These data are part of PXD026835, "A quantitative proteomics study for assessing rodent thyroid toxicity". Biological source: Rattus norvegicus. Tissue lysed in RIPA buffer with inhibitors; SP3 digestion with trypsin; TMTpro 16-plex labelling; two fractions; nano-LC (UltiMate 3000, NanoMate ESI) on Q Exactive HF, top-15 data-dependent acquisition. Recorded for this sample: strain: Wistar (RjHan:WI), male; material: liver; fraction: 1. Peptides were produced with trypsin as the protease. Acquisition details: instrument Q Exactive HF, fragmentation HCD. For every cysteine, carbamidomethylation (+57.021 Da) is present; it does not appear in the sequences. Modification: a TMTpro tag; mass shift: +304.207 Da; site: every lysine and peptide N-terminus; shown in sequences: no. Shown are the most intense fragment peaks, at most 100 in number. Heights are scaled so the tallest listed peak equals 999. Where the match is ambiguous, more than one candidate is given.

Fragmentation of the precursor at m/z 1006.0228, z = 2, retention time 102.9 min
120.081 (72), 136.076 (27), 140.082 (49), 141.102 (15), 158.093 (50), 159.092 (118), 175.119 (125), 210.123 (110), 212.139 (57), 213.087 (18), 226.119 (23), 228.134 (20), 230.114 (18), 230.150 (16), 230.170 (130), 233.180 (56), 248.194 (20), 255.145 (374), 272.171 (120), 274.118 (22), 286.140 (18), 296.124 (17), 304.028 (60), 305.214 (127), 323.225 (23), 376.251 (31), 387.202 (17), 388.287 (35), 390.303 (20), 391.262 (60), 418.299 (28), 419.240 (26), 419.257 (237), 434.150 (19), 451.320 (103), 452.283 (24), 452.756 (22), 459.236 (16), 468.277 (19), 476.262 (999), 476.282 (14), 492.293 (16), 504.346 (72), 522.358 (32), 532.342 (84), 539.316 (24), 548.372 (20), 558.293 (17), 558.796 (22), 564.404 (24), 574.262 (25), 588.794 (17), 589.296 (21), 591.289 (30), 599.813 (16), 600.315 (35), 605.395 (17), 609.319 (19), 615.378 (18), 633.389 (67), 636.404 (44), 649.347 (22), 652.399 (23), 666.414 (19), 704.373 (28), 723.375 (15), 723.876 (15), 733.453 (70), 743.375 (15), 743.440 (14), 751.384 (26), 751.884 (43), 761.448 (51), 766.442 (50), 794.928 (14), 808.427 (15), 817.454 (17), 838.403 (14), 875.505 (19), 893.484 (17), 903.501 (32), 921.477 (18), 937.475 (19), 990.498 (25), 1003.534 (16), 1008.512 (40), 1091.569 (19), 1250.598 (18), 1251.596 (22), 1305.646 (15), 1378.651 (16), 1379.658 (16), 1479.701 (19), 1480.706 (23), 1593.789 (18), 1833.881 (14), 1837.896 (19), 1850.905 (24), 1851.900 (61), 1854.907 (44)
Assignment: NLTQCSWLLDGFPR, probability 99%
Mods: only the fixed ones | Elemental formula: C84[13C]7H140N22[15N]2O25S | Share of listed intensity explained: 64% | Protein match: GTP:AMP phosphotransferase AK3, mitochondrial (Ak3, P29411) | Protein positions: 81-94 | Taxon: Rattus norvegicus | Measured neutral mass: 2010.031 Da | Order not fixed by the main ion series: none
Annotated peaks: 120.081 F immonium; 158.093 y1-NH3+; 159.092 W immonium; 175.119 y1+; 230.114 internal TQ; 255.145 y2-NH3+; 272.171 y2+; 274.118 internal SW; 286.140 internal LDG; 305.214 cleaved tag; 387.202 internal SWL; 391.262 a1+; 419.240 y3+; 419.257 b1+; 434.150 internal CSW; 459.236 y4-NH3+; 476.262 y4+; 504.346 a2+; 532.342 b2+; 574.262 y5-NH3+; 591.289 y5+; 605.395 a3+; 615.378 b3-H2O+; 633.389 b3+; 704.373 y6+; 733.453 a4+; 743.440 b4-H2O+; 761.448 b4+; 817.454 y7+; 893.484 a5+; 921.477 b5+; 990.498 b6-H2O+; 1003.534 y8+; 1008.512 b6+; 1250.598 y10+; 1251.596 y10+ 13C; 1378.651 y11+; 1379.658 y11+ 13C; 1479.701 y12+; 1480.706 y12+ 13C